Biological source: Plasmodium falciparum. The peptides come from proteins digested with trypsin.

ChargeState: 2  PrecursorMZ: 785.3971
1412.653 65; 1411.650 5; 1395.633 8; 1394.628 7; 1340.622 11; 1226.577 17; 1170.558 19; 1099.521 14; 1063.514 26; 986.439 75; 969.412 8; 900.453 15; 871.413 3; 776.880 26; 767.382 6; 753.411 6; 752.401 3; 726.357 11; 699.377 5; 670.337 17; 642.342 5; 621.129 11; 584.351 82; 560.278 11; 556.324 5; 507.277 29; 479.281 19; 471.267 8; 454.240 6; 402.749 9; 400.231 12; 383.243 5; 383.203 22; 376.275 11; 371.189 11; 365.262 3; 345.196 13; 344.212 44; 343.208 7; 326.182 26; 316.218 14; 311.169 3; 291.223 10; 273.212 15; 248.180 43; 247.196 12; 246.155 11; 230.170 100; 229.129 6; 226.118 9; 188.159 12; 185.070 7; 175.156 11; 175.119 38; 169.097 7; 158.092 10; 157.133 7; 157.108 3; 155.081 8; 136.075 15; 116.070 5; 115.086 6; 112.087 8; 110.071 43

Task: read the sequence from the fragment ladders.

With m/z 785.3971 and charge 2+, the precursor has a neutral mass of 1568.780 Da.

y-ion series, C-terminus onward, starting at 19.018 (water plus a proton):
y1 175.119: +156.101 = R
y2 246.155: +71.036 = A
y3 343.208: +97.053 = P
y4 400.231: +57.023 = G
y5 471.267: +71.036 = A
y6 584.351: +113.084 = L/I
y7 699.377: +115.026 = D
y9 900.453: +201.076 = possibly N + S (order not shown)
y10 1063.514: +163.061 = Y
y11 1226.577: +163.063 = Y
End of the y ladder to MH+: 343.21 = N with the terminal +229.16

b ladder, starting at 1.007 for a proton, read from the N-terminus:
b1 344.212: +343.205 = N with the terminal +229.16
b2 507.277: +163.065 = Y
b3 670.337: +163.060 = Y
b5 871.413: +201.076 = possibly N + S (order not shown)
b6 986.439: +115.026 = D
b7 1099.521: +113.082 = L/I
b8 1170.558: +71.037 = A

Partial sequence: (+229.16)-NYY{201.076}DLAGPAR. Leu and Ile weigh the same, so both are written L.

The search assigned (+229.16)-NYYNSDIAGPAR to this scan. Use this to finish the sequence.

- NS: calculated 201.075, observed 201.076
Peptide mass: 1568.779 Da (calculated).

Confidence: very strong
Fragment annotation:
112.087: immonium R-NH3
136.075: immonium Y
155.081: GP internal
157.108: y1-H2O
158.092: y1-NH3
169.097: PA internal
175.119: y1
226.118: AGP internal
229.129: y2-NH3
230.170: whole tag
246.155: y2
316.218: a1
326.182: y3-NH3
343.208: y3
344.212: b1
383.203: y4-NH3
400.231: y4
454.240: y5-NH3
471.267: y5
479.281: a2
507.277: b2
584.351: y6
642.342: a3
670.337: b3
699.377: y7
776.880: precursor-NH3^2
871.413: b5
900.453: y9
969.412: b6-NH3
986.439: b6
1063.514: y10
1099.521: b7
1170.558: b8
1226.577: y11